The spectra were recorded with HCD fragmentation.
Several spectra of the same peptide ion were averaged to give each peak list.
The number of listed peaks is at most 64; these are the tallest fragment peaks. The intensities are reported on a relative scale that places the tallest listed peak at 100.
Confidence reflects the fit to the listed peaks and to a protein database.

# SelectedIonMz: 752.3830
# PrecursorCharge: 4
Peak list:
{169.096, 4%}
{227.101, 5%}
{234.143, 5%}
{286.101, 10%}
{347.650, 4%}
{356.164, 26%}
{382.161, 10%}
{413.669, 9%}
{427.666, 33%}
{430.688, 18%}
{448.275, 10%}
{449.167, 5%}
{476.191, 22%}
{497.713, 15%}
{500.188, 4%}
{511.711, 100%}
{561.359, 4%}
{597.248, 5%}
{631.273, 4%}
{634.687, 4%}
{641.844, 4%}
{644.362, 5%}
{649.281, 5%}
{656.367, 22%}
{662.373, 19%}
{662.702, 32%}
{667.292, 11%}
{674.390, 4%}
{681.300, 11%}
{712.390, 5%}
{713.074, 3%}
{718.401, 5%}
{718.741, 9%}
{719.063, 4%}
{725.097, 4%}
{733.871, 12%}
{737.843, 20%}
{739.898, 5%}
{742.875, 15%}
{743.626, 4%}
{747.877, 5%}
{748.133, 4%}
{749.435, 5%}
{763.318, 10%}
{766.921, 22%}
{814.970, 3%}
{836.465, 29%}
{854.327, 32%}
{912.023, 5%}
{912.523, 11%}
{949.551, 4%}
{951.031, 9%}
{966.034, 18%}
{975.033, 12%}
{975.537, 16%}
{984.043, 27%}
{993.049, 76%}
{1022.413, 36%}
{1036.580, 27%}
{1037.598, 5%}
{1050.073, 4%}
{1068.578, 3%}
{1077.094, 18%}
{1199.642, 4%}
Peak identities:
766.921 → y13++
993.049 → y17++
662.373 → y17+++
1077.094 → y19++
718.401 → y19+++
500.188 → b4
597.248 → b5
347.650 → b6++
854.327 → b7
427.666 → b7++
476.191 → b8++
1022.413 → b9
511.711 → b9++
681.300 → b12++
737.843 → b13++
984.043 → y17-H2O++
1068.578 → y19-NH3++
747.877 → p-H2O++++
748.133 → p-NH3++++
169.096 → int PA
227.101 → int PE
662.702 → y17+++ 13C
718.741 → y19+++ 13C
719.063 → y19+++ 13C2
Rank 1: THTC[Carbamidomethyl]PPC[Carbamidomethyl]PAPELLGGPSVFLFPPKPK[Hex]
Confidence in the match: 90%
Could also be: none
Molecular formula: C138H212N32O39S2; Calculated monoisotopic mass: 3005.5031 Da; Order taken from the database: T1-C4, P10-L12, G14-K26